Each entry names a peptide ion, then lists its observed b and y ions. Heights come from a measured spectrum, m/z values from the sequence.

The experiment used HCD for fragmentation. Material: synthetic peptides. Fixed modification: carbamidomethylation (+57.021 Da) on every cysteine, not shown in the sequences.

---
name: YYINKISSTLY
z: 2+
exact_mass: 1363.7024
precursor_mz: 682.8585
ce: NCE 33
productMz: [182.081,295.165,327.134,440.218,554.261,682.356,795.440,811.456,882.472,925.499,969.504,1038.583,1070.552]
rel_int: [100,35,89,12,7,39,32,11,14,29,8,34,25]
ann: ["y1","y2","b2","b3","b4","b5","b6","y7","b7","y8","b8","y9","b9"]

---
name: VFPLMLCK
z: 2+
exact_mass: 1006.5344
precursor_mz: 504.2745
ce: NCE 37
productMz: [147.113,247.144,307.143,381.206,420.228,454.740,551.268,664.352,761.405,908.473]
rel_int: [13,16,100,40,53,1,87,60,74,3]
ann: ["y1","b2","y2","y6²⁺","y3","y7²⁺","y4","y5","y6","y7"]

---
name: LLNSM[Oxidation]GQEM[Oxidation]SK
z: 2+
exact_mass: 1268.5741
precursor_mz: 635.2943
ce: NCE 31
productMz: [147.113,227.175,234.145,341.218,381.180,421.673,465.189,510.223,522.210,578.752,695.303,842.338,929.370,1043.413]
rel_int: [16,72,18,24,11,8,16,18,36,22,68,27,67,100]
ann: ["y1","b2","y2","b3","y3","y7²⁺","y8²⁺","y4","y9²⁺","y10²⁺","y6","y7","y8","y9"]

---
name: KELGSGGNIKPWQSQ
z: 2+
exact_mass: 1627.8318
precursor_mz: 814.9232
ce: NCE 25
productMz: [147.076,234.108,258.145,315.166,362.167,371.229,428.250,515.282,541.304,548.246,572.304,629.325,634.343,645.299,686.354,698.373,741.889,743.368,750.876,773.394,856.452,886.478,984.547,1000.521,1057.542,1081.600,1114.564,1201.596,1258.617,1267.679,1371.702,1500.744]
rel_int: [12,19,9,1,18,18,7,10,1,4,4,4,3,100,8,36,35,9,13,28,39,5,64,2,3,2,10,5,12,7,7,1]
ann: ["y1","y2","b2","b7²⁺","y3","b3","b4","b5","b11²⁺","y4","b6","b7","b12²⁺","y5","y13²⁺","b13²⁺","b14²⁺","b8","y14²⁺","y6","b9","y7","b10","y8","y9","b11","y10","y11","y12","b12","y13","y14"]